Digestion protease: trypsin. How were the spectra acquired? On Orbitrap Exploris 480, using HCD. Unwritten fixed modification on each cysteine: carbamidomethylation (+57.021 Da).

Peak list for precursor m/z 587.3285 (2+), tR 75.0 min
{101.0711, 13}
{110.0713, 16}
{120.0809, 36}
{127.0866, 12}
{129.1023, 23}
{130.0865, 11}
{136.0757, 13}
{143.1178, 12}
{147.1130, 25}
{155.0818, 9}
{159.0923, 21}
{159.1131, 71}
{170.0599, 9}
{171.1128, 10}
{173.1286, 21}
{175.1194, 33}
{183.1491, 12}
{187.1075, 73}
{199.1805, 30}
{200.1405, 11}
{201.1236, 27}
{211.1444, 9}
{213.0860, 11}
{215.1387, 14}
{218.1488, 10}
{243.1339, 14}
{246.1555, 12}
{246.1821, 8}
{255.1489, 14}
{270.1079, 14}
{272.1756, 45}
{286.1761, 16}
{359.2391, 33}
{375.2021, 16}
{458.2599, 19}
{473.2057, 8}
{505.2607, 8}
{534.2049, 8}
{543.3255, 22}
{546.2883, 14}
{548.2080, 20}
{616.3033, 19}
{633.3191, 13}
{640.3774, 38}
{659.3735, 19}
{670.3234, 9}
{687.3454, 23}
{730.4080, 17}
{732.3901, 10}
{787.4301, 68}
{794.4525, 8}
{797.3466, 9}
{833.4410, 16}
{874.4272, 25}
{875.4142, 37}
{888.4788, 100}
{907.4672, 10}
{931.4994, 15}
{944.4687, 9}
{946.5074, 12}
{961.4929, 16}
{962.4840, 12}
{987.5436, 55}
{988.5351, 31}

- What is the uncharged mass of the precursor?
  Using (m/z − 1.00728) × 2, the mass is 1172.642 Da.

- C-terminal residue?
  R, arginine.

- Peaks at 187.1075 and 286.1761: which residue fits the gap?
  That is a gap of 99.0686, so it matches valine (V) (residue mass 99.0684).

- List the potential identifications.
  SVVTGALEIER, 99%

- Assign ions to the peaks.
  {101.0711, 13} [unknown]
{110.0713, 16} [unknown]
{120.0809, 36} [unknown]
{127.0866, 12} [unknown]
{129.1023, 23} [unknown]
{130.0865, 11} [unknown]
{136.0757, 13} [unknown]
{143.1178, 12} [unknown]
{147.1130, 25} [unknown]
{155.0818, 9} [unknown]
{159.0923, 21} [unknown]
{159.1131, 71} [a_2]
{170.0599, 9} [unknown]
{171.1128, 10} [unknown]
{173.1286, 21} [unknown]
{175.1194, 33} [y_1]
{183.1491, 12} [unknown]
{187.1075, 73} [b_2]
{199.1805, 30} [unknown]
{200.1405, 11} [unknown]
{201.1236, 27} [unknown]
{211.1444, 9} [unknown]
{213.0860, 11} [unknown]
{215.1387, 14} [unknown]
{218.1488, 10} [unknown]
{243.1339, 14} [unknown]
{246.1555, 12} [unknown]
{246.1821, 8} [unknown]
{255.1489, 14} [unknown]
{270.1079, 14} [unknown]
{272.1756, 45} [unknown]
{286.1761, 16} [b_3]
{359.2391, 33} [unknown]
{375.2021, 16} [unknown]
{458.2599, 19} [unknown]
{473.2057, 8} [unknown]
{505.2607, 8} [unknown]
{534.2049, 8} [unknown]
{543.3255, 22} [unknown]
{546.2883, 14} [y_4]
{548.2080, 20} [unknown]
{616.3033, 19} [unknown]
{633.3191, 13} [unknown]
{640.3774, 38} [unknown]
{659.3735, 19} [y_5]
{670.3234, 9} [unknown]
{687.3454, 23} [unknown]
{730.4080, 17} [y_6]
{732.3901, 10} [unknown]
{787.4301, 68} [y_7]
{794.4525, 8} [unknown]
{797.3466, 9} [unknown]
{833.4410, 16} [unknown]
{874.4272, 25} [unknown]
{875.4142, 37} [unknown]
{888.4788, 100} [y_8]
{907.4672, 10} [unknown]
{931.4994, 15} [unknown]
{944.4687, 9} [unknown]
{946.5074, 12} [unknown]
{961.4929, 16} [unknown]
{962.4840, 12} [unknown]
{987.5436, 55} [y_9]
{988.5351, 31} [unknown]

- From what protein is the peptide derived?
  Isoleucine--tRNA ligase (ileS, Q1MKW8, Rhizobium johnstonii), residues 866 to 876; number of other genes with the same peptide: 1.

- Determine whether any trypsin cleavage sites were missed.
  Missed sites: 0.